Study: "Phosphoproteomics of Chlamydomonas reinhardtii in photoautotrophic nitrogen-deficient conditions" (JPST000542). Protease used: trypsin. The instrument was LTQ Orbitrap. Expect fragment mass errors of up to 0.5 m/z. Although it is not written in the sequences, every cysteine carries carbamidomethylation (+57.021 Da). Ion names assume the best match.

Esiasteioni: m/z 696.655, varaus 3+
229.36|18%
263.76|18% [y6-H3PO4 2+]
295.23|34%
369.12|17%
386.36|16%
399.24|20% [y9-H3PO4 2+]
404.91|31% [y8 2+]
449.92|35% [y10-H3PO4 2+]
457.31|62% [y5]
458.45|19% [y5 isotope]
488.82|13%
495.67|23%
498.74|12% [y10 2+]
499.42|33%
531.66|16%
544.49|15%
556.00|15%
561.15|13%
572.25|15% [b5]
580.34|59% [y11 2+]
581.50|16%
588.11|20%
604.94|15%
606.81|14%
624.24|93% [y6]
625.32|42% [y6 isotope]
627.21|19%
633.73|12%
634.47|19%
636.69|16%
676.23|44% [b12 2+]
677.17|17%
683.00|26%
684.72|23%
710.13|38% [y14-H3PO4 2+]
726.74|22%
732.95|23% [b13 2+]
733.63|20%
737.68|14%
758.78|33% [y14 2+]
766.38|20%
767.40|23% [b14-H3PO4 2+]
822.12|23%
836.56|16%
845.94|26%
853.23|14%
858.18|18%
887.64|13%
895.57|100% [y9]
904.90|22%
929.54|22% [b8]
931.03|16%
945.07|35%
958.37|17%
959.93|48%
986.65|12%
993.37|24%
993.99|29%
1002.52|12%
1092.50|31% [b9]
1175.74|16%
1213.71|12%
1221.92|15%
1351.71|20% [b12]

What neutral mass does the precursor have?
Mass (neutral) 2086.943 Da, computed as (m/z − 1.00728) × 3.

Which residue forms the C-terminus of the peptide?
The residue is arginine (R).

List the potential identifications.
  SLEELEDLYTSALS[Phospho]PGGAR (prob. 99%)

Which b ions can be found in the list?
b5, b8, b9, b12 and b13.

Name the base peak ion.
The m/z 895.57 peak is y9, meaning the last 9 residues (SALSPGGAR), charge 1+.

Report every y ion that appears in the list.
y5, y6, y8, y9, y10, y11 and y14.

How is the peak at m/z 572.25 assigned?
m/z 572.25 is assigned as b5, that is, the first 5 residues (SLEEL), charge 1+.